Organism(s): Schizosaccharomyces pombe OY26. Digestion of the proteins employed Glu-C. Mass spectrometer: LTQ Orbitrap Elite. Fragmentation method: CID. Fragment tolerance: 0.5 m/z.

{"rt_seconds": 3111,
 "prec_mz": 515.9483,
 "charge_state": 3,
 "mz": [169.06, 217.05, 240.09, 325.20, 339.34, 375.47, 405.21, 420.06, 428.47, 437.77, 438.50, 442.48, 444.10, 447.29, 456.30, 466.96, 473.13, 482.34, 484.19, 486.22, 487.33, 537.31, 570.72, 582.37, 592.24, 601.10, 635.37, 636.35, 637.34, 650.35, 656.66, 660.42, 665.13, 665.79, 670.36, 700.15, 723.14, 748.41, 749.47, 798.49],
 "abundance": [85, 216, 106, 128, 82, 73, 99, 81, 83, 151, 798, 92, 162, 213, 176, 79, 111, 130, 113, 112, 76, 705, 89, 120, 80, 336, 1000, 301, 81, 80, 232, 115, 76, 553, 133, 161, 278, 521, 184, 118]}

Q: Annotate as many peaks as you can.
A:
| m/z | ion |
|---|---|
| 635.37 | y5+ |
| 537.31 | y9++ |
| 665.79 | y11++ |
| 748.41 | y6+ |
| 601.10 | y10++ |
| 636.35 | y5+ M+1 |
| 723.14 | y12++ |
| 217.05 | b2+ |
| 447.29 | b8-H2O++ |
| 749.47 | y6+ M+1 |
| 456.30 | b8++ or b4-H2O+ |
| 444.10 | y11+++ |
| 700.15 | b12++ |
| 670.36 | b6+ |
| 798.49 | b7+ |
| 405.21 | y3+ |
| 466.96 | b12+++ |

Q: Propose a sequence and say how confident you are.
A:
  TDEKPVKLMVRTE: high